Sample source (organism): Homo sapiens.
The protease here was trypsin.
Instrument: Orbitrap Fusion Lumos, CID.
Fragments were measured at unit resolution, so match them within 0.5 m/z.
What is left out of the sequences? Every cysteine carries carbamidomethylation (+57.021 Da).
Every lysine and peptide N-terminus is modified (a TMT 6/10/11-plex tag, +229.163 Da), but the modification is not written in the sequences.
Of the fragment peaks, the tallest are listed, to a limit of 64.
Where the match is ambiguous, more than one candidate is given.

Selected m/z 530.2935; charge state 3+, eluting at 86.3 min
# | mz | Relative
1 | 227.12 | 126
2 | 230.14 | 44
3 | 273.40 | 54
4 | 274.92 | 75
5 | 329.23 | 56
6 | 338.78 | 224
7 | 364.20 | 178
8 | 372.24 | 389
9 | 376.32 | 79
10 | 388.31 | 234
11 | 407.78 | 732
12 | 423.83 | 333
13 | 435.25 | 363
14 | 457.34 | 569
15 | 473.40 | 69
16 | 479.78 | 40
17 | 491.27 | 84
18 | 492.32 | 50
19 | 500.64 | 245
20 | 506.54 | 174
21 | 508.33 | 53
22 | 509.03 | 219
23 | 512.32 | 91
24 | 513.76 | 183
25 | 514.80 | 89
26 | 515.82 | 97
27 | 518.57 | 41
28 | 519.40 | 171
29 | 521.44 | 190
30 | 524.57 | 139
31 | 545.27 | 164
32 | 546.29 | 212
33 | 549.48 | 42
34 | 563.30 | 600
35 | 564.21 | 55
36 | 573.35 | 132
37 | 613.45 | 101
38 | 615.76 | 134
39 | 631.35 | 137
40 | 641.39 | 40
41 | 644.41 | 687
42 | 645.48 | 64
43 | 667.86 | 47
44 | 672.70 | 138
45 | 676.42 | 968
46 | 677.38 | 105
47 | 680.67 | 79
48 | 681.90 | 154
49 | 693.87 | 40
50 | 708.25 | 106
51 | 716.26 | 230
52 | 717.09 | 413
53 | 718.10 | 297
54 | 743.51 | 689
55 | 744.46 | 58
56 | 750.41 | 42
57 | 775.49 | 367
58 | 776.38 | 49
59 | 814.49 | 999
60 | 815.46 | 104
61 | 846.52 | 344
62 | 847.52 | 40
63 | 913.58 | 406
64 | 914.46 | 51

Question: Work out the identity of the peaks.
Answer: {"227.12": "y2", "329.23": "b1", "338.78": "y6++", "364.20": "y3", "388.31": "y7++", "407.78": "b6++", "423.83": "y8++", "435.25": "y4", "457.34": "b7++", "473.40": "y9++", "509.03": "y10++", "513.76": "b8++", "524.57": "precursor-H2O+++", "545.27": "y5-H2O or a3", "546.29": "y5-NH3", "563.30": "y5", "564.21": "y5 13C", "573.35": "b3 or y11++", "613.45": "b10++", "644.41": "b4", "645.48": "b4 13C", "676.42": "y6", "677.38": "y6 13C", "681.90": "b11++", "743.51": "b5", "744.46": "b5 13C", "750.41": "b12++", "775.49": "y7", "776.38": "y7 13C", "814.49": "b6", "815.46": "b6 13C", "846.52": "y8", "847.52": "y8 13C", "913.58": "b7", "914.46": "b7 13C"}

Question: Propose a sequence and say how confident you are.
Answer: VDEAVAVLQAHHA
Estimated confidence: confident

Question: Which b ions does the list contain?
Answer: b1, b4, b5, b6, b7, b8, b10, b11 and b12.

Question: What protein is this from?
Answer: Polyadenylate-binding protein 4 (PABPC4, Q13310), residues 616 to 628.

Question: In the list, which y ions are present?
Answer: y2, y3, y4, y5, y6, y7, y8, y9 and y10.